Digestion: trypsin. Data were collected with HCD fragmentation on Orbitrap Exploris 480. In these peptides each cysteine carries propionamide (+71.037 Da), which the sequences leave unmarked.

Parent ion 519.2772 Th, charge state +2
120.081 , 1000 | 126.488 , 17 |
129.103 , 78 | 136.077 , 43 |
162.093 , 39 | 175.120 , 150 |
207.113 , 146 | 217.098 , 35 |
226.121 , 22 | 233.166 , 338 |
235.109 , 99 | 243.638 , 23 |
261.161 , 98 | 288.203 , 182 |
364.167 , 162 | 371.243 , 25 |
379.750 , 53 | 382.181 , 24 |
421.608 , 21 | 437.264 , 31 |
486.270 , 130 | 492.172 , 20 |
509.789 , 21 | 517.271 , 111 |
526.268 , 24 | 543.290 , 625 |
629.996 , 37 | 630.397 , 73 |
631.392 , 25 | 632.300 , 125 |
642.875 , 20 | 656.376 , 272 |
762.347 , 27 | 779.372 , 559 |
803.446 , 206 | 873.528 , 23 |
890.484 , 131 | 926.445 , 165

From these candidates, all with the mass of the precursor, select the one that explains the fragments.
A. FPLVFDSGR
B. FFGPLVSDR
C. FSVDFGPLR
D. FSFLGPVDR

Pick D, FSFLGPVDR.

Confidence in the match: very high
Peak labels: 120.081 = imm. F, 175.120 = y1, 207.113 = a2, 217.098 = b2-H2O, 233.166 = internal-FL-CO, 235.109 = b2, 243.638 = y4++, 261.161 = internal-FL, 364.167 = b3-H2O, 382.181 = b3, 486.270 = y4, 526.268 = y5-NH3, 543.290 = y5, 656.376 = y6, 803.446 = y7, 890.484 = y8